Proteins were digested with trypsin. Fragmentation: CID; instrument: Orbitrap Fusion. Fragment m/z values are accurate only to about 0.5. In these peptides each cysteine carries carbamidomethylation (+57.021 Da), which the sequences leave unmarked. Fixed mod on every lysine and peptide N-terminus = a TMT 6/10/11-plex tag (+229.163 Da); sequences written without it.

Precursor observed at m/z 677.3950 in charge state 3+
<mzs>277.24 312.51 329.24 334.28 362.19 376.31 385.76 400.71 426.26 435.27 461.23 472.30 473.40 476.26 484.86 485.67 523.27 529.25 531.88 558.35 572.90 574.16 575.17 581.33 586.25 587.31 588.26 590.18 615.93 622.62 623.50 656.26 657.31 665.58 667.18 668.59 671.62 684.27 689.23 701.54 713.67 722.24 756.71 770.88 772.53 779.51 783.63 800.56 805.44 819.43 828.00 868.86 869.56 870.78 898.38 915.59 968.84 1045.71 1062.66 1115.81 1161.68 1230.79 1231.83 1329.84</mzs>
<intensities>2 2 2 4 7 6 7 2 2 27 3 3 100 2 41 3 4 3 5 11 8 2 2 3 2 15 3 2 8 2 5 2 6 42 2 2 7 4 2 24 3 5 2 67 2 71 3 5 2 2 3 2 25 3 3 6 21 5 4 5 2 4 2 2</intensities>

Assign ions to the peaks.
376.31 y1, 473.40 y2, 587.31 y3, 701.54 y4, 800.56 y5, 915.59 y6, 1062.66 y7, 531.88 y7^2, 1161.68 y8, 581.33 y8^2, 529.25 b3, 657.31 b5, 869.56 b7, 435.27 b7^2, 968.84 b8, 484.86 b8^2, 1115.81 b9, 1230.79 b10, 615.93 b10^2, 1329.84 b11, 665.58 b11^2, 779.51 b13^2, 828.00 b14^2, 558.35 b9^2 or a4, 770.88 b13-18^2 or b6, 671.62 precursor-18^3, 588.26 y3 iso1, 1231.83 b10 iso1

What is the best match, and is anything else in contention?
DAIGALVVFDVNNPK [near certain, 99%]

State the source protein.
Lightoid family protein (PAPYR_633, A0ABQ8UUV2), residues 85 to 99.

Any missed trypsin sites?
No missed cleavages.